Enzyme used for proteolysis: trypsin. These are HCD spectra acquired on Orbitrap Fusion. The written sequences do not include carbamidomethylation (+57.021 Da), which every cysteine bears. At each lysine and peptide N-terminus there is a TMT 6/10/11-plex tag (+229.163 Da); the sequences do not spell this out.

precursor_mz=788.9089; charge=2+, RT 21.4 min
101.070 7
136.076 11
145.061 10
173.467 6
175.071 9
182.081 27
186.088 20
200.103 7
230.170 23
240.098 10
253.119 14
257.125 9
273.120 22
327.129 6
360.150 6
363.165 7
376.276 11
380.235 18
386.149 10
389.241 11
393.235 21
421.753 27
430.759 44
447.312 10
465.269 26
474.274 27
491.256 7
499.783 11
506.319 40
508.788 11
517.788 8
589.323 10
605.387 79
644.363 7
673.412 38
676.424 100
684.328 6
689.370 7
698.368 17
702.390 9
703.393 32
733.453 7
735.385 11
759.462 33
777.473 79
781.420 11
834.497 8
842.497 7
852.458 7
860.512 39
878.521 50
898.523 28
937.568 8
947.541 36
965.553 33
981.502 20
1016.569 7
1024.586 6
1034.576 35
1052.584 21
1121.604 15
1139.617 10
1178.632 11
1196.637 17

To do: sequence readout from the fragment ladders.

The precursor is at m/z 788.9089, its charge is 2+, and its neutral mass is 1575.803 Da.

Take a proton (1.007) as the start and read the b series from the N-terminus:
b1 393.235: +392.228 = Y with the terminal +229.16
b2 506.319: +113.084 = L/I
b3 605.387: +99.068 = V
b4 676.424: +71.037 = A
b5 777.473: +101.049 = T
b6 878.521: +101.048 = T
b7 965.553: +87.032 = S
b8 1052.584: +87.031 = S
b9 1139.617: +87.033 = S
b10 1196.637: +57.020 = G
The last b ion falls 362.16 short of MH+ minus water, which corresponds to residues left unassigned

From these steps alone: YLVATTSSSG(362.16 Da). I and L are not distinguished.

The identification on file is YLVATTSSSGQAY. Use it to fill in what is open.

Gap 362.16 -> QAY (362.159)
The peptide's calculated mass is 1575.798 Da.

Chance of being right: 0.99
Peak labels:
101.070: immonium Q
136.076: immonium Y
145.061: int SG
175.071: int SS
182.081: y1
186.088: int GQ
200.103: int QA
230.170: tag ion
253.119: y2
257.125: int GQA
273.120: int SGQ
360.150: int SSGQ
363.165: y3-H2O
393.235: b1
506.319: b2
605.387: b3
676.424: b4
759.462: b5-H2O
777.473: b5
860.512: b6-H2O
878.521: b6
947.541: b7-H2O
965.553: b7
1024.586: a8
1034.576: b8-H2O
1052.584: b8
1121.604: b9-H2O
1139.617: b9
1178.632: b10-H2O
1196.637: b10